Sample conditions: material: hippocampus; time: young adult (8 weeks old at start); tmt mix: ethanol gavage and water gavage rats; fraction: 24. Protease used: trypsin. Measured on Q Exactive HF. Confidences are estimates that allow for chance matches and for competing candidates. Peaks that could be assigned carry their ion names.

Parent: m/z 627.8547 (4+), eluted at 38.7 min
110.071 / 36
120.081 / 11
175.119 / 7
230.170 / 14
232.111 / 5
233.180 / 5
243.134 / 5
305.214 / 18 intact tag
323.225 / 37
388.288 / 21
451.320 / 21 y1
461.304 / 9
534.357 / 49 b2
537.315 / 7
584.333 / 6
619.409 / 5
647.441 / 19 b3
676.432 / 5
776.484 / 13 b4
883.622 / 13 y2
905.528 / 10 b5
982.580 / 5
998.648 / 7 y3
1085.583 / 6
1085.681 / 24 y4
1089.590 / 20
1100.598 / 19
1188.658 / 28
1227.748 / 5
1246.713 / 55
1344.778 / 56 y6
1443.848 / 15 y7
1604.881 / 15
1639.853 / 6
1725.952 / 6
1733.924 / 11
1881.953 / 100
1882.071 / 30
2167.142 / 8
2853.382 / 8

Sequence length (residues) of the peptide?
13 amino acid residues.

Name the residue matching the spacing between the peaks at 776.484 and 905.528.
The separation is 129.044, consistent with glutamate (E) at residue mass 129.043.

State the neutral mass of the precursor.
M = (m/z − 1.00728) × 4 = 2507.390 Da.

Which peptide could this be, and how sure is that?
1) TK(tmtpro)IEEC(cam)VVC(cam)SDK(tmtpro)K(tmtpro)	very strong, 99%

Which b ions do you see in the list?
b2, b3, b4 and b5.